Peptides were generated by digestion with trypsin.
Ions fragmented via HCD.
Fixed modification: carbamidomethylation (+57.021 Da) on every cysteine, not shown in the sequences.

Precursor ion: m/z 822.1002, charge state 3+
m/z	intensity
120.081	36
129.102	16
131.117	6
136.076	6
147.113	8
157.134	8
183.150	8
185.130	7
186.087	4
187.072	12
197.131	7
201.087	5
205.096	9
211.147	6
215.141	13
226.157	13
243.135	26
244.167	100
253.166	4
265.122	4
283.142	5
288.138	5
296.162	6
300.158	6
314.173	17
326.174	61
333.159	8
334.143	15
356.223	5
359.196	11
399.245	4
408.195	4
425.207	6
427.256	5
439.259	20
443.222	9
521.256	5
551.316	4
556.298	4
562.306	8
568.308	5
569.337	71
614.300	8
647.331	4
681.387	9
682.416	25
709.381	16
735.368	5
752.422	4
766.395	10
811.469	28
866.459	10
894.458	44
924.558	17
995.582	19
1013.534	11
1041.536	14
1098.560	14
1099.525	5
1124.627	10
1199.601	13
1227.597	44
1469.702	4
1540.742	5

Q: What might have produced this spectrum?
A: IREYFGQFGEIEAIELPIDPK
P(correct): 0.99

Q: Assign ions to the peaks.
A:
y1 147.113
y2 244.167
y3 359.196
y5 569.337
y6 682.416
y7 811.469
y8 924.558
y9 995.582
y10 1124.627
b3 399.245
b4 562.306
b5 709.381
b6 766.395
b7 894.458
b8 1041.536
b8²⁺ 521.256
b9 1098.560
b10 1227.597
b10²⁺ 614.300
b12 1469.702
b12²⁺ 735.368
b13 1540.742
y1-H2O 129.102
y2-H2O 226.157
y5-H2O 551.316
b2-NH3 253.166
a7 866.459
a8 1013.534
a10 1199.601
internal AI-CO 157.134
internal LP-CO 183.150
internal AI 185.130
internal GE 187.072
internal EA 201.087
internal LP 211.147
internal EI-CO 215.141
internal EI 243.135
internal IEA-H2O 296.162
internal GEI 300.158
internal IEA 314.173
internal PID 326.174
internal FGQ 333.159
internal FGE 334.143
internal IEL 356.223
internal IEAI 427.256
internal LPID 439.259
imm. F 120.081
imm. Y 136.076

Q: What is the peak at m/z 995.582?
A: The m/z 995.582 peak is y9, meaning the last 9 residues (AIELPIDPK), charge 1+.